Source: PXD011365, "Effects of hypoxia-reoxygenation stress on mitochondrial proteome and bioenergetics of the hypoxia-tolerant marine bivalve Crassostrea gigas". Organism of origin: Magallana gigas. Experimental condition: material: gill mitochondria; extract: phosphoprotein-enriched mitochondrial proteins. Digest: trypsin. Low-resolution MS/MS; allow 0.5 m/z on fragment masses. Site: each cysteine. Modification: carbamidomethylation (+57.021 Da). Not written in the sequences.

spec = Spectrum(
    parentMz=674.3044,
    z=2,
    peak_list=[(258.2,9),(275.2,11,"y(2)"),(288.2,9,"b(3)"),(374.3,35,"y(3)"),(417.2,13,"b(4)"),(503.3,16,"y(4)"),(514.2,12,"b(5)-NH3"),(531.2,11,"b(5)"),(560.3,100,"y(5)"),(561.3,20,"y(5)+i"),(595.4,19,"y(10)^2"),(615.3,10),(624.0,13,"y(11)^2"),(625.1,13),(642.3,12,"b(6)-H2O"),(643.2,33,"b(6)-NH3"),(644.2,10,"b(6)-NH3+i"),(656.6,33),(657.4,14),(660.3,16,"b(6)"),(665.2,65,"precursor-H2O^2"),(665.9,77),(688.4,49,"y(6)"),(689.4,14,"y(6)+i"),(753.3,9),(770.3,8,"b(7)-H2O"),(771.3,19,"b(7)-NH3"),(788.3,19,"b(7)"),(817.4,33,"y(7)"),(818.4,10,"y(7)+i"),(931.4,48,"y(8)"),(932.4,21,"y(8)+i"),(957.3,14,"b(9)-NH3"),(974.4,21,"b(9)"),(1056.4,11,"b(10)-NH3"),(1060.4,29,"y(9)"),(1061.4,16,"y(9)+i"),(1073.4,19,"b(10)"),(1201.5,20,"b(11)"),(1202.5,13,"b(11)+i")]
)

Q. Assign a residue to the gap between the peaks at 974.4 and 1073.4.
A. The gap is 99.0, which matches valine (V), residue mass 99.1.

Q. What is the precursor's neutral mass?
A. 1346.594 Da, i.e. (m/z − 1.00728) × 2.

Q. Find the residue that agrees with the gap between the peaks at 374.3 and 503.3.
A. The spacing of 129.0 matches glutamate (E), whose residue mass is 129.0.

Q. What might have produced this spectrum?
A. TGEENEQGEVQK (0.99)

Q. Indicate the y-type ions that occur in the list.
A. y2, y3, y4, y5, y6, y7, y8, y9, y10 and y11.

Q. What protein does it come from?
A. Troponin T (A0A8W8N9K9), residues 168 to 179 (other genes whose proteins hold it: 4).